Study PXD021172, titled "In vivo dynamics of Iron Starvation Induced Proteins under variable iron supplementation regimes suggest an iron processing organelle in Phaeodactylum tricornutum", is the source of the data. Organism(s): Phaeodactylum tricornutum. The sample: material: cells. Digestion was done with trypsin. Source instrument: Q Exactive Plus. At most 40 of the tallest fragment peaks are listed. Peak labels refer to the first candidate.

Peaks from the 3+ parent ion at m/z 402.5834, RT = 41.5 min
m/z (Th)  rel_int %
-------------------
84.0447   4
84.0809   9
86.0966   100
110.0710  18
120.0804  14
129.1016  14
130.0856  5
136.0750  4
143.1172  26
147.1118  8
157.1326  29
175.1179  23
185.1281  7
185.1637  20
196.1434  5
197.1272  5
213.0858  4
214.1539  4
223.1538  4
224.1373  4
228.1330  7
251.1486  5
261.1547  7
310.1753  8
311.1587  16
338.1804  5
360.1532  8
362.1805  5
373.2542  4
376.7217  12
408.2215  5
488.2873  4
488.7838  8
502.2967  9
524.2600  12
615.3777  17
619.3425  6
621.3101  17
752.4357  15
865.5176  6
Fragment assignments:
y1	175.1179
y3	373.2542
y4	502.2967
y5	615.3777
y6	752.4357
y6++	376.7217
y7	865.5176
y8-H2O++	488.2873
y8-NH3++	488.7838
a2	185.1637
internal LH-CO	223.1538
internal VQ	228.1330
internal LH	251.1486
immonium E-H2O	84.0447
immonium L/I	86.0966
immonium H	110.0710
Sequence: LVQLHLEVVR (0.99)
PTMs: none | Formula: C55H96N16O14 | Precursor mass error: -0.7 ppm | Backbone bonds with an ion: 6 of 9 | Protein match: Nuclear pore protein (PHATRDRAFT_47393, B7G383) | Position in protein: 201-210 | Species: Phaeodactylum tricornutum | Order taken from the database: L1-Q3